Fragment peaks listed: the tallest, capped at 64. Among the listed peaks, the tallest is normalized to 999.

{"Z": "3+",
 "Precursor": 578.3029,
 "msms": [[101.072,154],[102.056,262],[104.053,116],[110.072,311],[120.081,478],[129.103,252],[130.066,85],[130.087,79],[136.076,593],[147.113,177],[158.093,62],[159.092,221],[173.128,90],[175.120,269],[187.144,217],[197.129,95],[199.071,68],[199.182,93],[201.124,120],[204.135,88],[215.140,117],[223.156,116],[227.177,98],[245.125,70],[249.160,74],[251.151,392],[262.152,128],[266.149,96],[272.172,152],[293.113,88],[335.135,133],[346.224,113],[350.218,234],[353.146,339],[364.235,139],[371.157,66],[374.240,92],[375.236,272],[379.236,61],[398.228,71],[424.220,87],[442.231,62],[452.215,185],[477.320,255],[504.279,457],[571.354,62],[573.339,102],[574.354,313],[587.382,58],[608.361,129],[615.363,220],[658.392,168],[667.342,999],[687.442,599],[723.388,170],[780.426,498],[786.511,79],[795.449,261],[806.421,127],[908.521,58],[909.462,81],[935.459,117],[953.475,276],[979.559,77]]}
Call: HLLIMDTELYELSR
Estimated confidence: confident
Competing matches: n/a
PTMs: none; Chemical formula: C77H125N19O24S; Calculated mass: 1731.8866 Da; Precursor mass error: +0.2 ppm; From protein: Uncharacterized protein (Tb06.28P18.470, Q585P4); Organism: Trypanosoma brucei; Residues whose order the peaks leave open: H1-L2
Fragment annotation: 102.056 -> imm E, 104.053 -> imm M, 110.072 -> imm H, 136.076 -> imm Y, 158.093 -> y1-NH3, 173.128 -> int. LS-CO, 175.120 -> y1, 199.182 -> int. LL-CO, 201.124 -> int. LS, 223.156 -> a2, 227.177 -> int. LL, 245.125 -> y2-NH3, 251.151 -> b2, 262.152 -> y2, 293.113 -> int. YE, 346.224 -> b3-H2O, 364.235 -> b3, 375.236 -> y3, 477.320 -> b4, 504.279 -> y4, 608.361 -> b5, 667.342 -> y5, 723.388 -> b6, 780.426 -> y6, 806.421 -> b7-H2O, 909.462 -> y7, 935.459 -> b8-H2O, 953.475 -> b8

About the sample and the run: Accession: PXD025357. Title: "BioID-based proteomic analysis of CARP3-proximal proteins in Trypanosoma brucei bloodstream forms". Taxonomy: Trypanosoma brucei. Sample conditions: material: cells; time: bloodstream form. Proteins were cut into peptides with trypsin. The instrument used was Q Exactive. Processing: isotope clusters collapsed and converted to charge 1; other peaks left as measured.